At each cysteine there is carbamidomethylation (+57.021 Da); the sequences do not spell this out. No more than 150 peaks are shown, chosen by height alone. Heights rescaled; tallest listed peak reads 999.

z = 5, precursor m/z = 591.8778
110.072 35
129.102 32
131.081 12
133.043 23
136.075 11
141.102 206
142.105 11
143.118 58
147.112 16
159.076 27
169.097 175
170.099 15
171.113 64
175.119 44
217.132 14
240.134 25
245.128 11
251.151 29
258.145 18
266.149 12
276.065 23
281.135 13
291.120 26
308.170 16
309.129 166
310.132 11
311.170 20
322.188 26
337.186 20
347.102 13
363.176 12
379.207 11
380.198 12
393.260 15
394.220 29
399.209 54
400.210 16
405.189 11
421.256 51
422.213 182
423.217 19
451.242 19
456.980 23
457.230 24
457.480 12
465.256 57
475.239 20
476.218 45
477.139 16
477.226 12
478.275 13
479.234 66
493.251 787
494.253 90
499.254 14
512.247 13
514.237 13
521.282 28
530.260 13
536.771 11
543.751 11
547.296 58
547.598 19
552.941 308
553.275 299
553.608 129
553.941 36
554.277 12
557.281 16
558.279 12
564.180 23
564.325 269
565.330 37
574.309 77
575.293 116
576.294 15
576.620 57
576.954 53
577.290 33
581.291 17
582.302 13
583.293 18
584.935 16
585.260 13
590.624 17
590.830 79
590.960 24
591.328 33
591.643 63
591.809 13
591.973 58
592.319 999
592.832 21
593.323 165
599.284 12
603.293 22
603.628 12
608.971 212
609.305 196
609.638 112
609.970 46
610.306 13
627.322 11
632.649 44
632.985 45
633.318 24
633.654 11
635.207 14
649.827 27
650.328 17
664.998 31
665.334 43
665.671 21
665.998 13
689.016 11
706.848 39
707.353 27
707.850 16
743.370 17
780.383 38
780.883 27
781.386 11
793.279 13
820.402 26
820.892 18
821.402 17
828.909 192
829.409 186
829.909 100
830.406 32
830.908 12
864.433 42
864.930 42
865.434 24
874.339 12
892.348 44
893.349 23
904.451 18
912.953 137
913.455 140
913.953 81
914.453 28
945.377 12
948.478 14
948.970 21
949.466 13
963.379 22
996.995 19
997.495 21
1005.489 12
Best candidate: VASASGGSCDAPAPAPFNHRPGSHLDSHR [confident]
Calculated mass: 2954.3590 Da
Precursor error: -2.2 ppm
Backbone bonds with an ion: 18 of 28
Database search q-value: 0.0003
Neutral mass: 2954.353 Da
Residues whose order the peaks leave open: V1-A2, A4-G7, S8-D10, P21-H24, S27-H28
Fragment assignments:
- y1 +R, 175.119
- y3 +SH, 399.209
- y4 +D, 514.237
- y5 +L, 627.322
- y9, 1005.489
- y10++ +R, 581.291
- y11++ +H, 649.827
- y12++ +N, 706.848
- y13++ +F, 780.383
- y14++ +P, 828.909
- y14+++, 552.941
- y15++ +A, 864.433
- y15+++, 576.620
- y16++ +P, 912.953
- y16+++, 608.971
- y17++ +A, 948.478
- y17+++, 632.649
- y18++ +P, 996.995
- y18+++, 664.998
- b2 +VA, 171.113
- b3 +S, 258.145
- b7, 530.260
- b10 +SCD, 892.348
- b11 +A, 963.379
- y14-NH3++, 820.402
- b3-H2O, 240.134
- b4-H2O, 311.170
- b7-H2O, 512.247
- b8-H2O, 599.284
- b10-H2O, 874.339
- b11-H2O, 945.377
- a2, 143.118
- internal PAP, 266.149
- internal APAP, 337.186
- internal CDA, 347.102
- imm H, 110.072
- imm C(cam), 133.043
- y3 13C, 400.210
- y14+++ 13C, 553.275
- y14+++ 13C2, 553.608
- y14+++ 13C3, 553.941
- y15+++ 13C, 576.954
- y15+++ 13C2, 577.290
- y16+++ 13C, 609.305
- y16+++ 13C2, 609.638
- y16+++ 13C3, 609.970
- y17+++ 13C, 632.985
- y17+++ 13C2, 633.318
- y17+++ 13C3, 633.654
- y11++ 13C, 650.328
- y18+++ 13C, 665.334
- y18+++ 13C2, 665.671
- y12++ 13C, 707.353
- y12++ 13C2, 707.850
- y13++ 13C, 780.883
- y13++ 13C2, 781.386
- y14++ 13C, 829.409
- y14++ 13C2, 829.909
- y14++ 13C3, 830.406
- y15++ 13C, 864.930
- y15++ 13C2, 865.434
- b10 13C, 893.349
- y16++ 13C, 913.455
- y16++ 13C2, 913.953
- y16++ 13C3, 914.453
- y18++ 13C, 997.495

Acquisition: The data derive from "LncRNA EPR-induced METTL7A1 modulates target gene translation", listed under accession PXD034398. The origin of the sample is Mus musculus. Cleaved with trypsin. The mass spectrometer used for acquisition was Q Exactive.